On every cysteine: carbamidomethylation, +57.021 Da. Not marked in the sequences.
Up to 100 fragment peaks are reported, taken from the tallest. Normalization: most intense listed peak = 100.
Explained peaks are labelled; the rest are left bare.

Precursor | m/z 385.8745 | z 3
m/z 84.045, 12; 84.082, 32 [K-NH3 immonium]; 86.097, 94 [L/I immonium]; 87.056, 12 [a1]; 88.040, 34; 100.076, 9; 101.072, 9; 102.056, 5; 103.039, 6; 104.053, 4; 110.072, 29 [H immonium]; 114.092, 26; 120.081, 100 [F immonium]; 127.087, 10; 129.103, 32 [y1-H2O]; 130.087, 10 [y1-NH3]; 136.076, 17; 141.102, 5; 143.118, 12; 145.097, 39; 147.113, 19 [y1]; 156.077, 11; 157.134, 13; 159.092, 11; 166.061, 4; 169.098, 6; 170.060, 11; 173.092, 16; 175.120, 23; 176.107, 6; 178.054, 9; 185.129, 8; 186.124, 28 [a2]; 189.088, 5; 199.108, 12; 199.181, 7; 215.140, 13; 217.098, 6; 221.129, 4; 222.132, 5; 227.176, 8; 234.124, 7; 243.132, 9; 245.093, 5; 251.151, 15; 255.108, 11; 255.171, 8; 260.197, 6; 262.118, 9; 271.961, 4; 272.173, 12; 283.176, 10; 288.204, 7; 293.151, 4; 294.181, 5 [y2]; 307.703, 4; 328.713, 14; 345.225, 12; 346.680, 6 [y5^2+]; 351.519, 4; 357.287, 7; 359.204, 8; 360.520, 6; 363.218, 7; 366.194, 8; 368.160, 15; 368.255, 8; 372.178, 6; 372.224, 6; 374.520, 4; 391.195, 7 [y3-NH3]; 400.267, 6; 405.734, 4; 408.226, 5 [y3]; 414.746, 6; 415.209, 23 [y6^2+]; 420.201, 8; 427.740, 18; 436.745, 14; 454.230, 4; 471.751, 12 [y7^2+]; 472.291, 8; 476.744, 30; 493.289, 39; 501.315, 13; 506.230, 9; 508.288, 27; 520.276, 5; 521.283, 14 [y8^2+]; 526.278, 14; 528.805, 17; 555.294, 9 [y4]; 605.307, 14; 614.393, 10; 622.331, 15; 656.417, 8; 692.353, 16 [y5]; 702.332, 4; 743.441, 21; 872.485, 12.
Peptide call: NVLHHFNFK, almost certain
Chemical formula: C55H78N16O12
Calculated mass: 1154.5985 Da
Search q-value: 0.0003
Protein's organism: Saccharomyces cerevisiae

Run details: This one is from Saccharomyces cerevisiae. The sample: treatment: anti-FLAG pull-down (bait Xrn1-FLAG); extract: SDS-PAGE in-gel tryptic digest. For digestion, trypsin was used. Mass spectrometer Q Exactive, fragmentation HCD.